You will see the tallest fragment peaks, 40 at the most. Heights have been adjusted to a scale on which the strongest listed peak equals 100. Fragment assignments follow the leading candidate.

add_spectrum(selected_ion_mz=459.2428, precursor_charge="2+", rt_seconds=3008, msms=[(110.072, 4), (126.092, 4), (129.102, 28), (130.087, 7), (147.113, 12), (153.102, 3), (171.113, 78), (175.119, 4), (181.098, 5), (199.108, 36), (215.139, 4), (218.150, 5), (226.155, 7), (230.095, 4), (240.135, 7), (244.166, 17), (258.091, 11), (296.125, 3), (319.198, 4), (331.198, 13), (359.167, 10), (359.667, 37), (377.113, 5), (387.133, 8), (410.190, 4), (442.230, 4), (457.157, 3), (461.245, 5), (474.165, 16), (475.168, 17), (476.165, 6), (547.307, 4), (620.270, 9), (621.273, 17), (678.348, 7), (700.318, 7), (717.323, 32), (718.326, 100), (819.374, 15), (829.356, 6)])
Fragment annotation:
m/z 147.11: y1+
m/z 218.15: y2+
m/z 319.20: y3+
m/z 547.31: y5+
m/z 678.35: y6+
m/z 240.14: b2+
m/z 129.10: y1-H2O+
m/z 130.09: y1-NH3+
Sequence: (-17.03)-QKMDLTAK (0.90)
Formula: C39H68N10O13S
Monoisotopic mass: 916.4688 Da
Bonds covered: 5 of 7
Neutral mass: 916.471 Da
Order taken from the database: Q1-K2, D4-L5

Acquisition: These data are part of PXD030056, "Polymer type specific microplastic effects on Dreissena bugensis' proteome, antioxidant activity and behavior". Sample species: Dreissena rostriformis bugensis. Digestive gland lysed in urea/thiourea/CHAPS buffer, sonicated, reduced, alkylated and trypsin-digested in solution; nano-LC on PepMap C18 (50 cm) with 170 min gradient; Q Exactive HF-X data-dependent acquisition, top 15. The sample: material: digestive gland. The peptides result from digestion with trypsin. These spectra were measured on Q Exactive HF-X.